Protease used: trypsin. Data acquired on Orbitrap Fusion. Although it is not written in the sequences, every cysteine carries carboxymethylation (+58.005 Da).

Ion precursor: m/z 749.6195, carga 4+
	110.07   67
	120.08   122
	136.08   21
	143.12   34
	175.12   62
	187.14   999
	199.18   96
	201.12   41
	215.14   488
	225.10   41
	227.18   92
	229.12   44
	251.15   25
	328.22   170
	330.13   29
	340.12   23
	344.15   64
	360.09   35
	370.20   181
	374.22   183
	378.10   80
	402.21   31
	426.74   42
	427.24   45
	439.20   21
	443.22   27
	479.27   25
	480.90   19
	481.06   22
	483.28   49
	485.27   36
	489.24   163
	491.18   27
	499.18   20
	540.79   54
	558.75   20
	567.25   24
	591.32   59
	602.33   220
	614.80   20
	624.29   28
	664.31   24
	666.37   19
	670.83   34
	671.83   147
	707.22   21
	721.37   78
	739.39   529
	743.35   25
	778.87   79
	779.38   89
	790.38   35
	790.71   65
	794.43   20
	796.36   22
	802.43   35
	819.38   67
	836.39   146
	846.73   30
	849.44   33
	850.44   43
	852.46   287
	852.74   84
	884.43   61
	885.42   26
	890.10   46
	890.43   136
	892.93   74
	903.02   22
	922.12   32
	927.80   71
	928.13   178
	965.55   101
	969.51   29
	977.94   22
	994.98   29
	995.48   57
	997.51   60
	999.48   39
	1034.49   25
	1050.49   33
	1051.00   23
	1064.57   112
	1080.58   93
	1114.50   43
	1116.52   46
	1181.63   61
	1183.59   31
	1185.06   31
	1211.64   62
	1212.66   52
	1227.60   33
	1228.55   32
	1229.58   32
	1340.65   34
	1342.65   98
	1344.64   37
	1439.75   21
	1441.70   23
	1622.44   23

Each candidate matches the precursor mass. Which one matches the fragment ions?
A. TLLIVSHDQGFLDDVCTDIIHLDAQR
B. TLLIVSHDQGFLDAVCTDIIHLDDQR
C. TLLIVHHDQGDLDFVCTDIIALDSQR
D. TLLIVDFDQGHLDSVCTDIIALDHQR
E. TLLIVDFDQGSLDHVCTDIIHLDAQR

Answer: A
b and y ions matched to peaks: 34 for A, 18 for B, 8 for C, 21 for D and 24 for E.

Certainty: very likely
Annotated peaks: y1 (175.12), y3 (374.22), y4 (489.24), y5 (602.33), y6 (739.39), y6++ (370.20), y7 (852.46), y7++ (426.74), y8 (965.55), y8++ (483.28), y9 (1080.58), y9++ (540.79), y10 (1181.63), y10++ (591.32), y11 (1342.65), y11++ (671.83), y12 (1441.70), y12++ (721.37), y13++ (778.87), y14++ (836.39), y15++ (892.93), y17++ (994.98), y19++ (1116.52), y20++ (1185.06), y20+++ (790.38), y21++ (1228.55), y21+++ (819.38), y23+++ (890.10), y24+++ (927.80), b2 (215.14), b3 (328.22), b10 (1064.57), b11 (1211.64), b13 (1439.75), y15-NH3++ (884.43), y18-NH3++ (1050.49), a2 (187.14), int LL-CO (199.18), int LD-CO (201.12), int SH (225.10), int LL (227.18), int LD (229.12), int IH (251.15), int DDV (330.13), int SHD (340.12), int LDD (344.15), int CTD-H2O (360.09), int CTD (378.10), int VSHD (439.20), int LDDV (443.22), int DIIH (479.27), int CTDI (491.18), H immonium (110.07), F immonium (120.08), y7++ isotope (427.24), y13++ isotope (779.38), y23+++ isotope (890.43), y24+++ isotope (928.13), y17++ isotope (995.48)